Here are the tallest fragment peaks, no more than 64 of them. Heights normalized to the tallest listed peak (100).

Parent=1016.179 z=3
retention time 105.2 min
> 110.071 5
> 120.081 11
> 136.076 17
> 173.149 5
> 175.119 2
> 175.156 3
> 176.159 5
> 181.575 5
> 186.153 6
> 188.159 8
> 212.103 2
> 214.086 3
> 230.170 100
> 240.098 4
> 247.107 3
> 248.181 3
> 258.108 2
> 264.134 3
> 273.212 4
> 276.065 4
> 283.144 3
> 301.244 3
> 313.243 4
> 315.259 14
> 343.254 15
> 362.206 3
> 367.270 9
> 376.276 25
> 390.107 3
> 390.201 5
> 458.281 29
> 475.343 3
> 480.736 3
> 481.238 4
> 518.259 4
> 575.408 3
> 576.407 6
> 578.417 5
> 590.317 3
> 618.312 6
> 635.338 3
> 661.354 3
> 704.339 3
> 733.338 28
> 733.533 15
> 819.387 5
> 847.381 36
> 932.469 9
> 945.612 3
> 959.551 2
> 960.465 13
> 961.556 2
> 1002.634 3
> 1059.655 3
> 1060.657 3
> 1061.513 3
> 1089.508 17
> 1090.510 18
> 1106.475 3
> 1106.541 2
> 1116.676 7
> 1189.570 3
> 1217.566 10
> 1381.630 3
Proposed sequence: [+229.1629]-IDC[+57.0215]DNLEQYFM[+15.9949]QQGGGPDK[+229.1629]K[+229.1629] 99%
Molecular formula: C123[13C]12H211N30[15N]3O42S2; Calculated monoisotopic mass: 3045.5144 Da; Bond coverage: 14 of 19; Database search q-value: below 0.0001; Species: Mus musculus; Measured neutral mass: 3045.515 Da
Fragment annotation:
- 376.276: y1 +K[+229.1629]
- 733.533: y2 +K[+229.1629]
- 367.270: y2++
- 945.612: y4 +PD
- 1002.634: y5 +G
- 1059.655: y6 +G
- 1116.676: y7 +G
- 343.254: b1 +[+229.1629]-I
- 458.281: b2 +D
- 618.312: b3 +C[+57.0215]
- 733.338: b4 +D
- 847.381: b5 +N
- 960.465: b6 +L
- 1089.508: b7 +E
- 1217.566: b8 +Q
- 315.259: a1
- 590.317: a3
- 819.387: a5
- 932.469: a6
- 1061.513: a7
- 1189.570: a8
- 212.103: int GGP
- 240.098: int EQ-H2O
- 258.108: int EQ
- 276.065: int DC[+57.0215]
- 390.107: int C[+57.0215]DN
- 120.081: immonium F
- 136.076: immonium Y
- 230.170: tag ion
- 1060.657: y6 iso1
- 1090.510: b7 iso1

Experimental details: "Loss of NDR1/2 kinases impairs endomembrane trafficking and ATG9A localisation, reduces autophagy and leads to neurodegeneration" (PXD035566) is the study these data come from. The sample was obtained from Mus musculus. Recorded for this sample: strain: C57BL/6J background; material: hippocampus; time: postnatal day 20; extract: total proteome (phospho-enrichment flow-through), high-pH reversed-phase fraction; tmt mix: 5 control and 5 Ndr1/2 double knockout hippocampi; fraction: high-pH fraction 4. The peptides come from proteins digested with trypsin. Fragment spectra were generated by HCD and measured on Orbitrap Eclipse.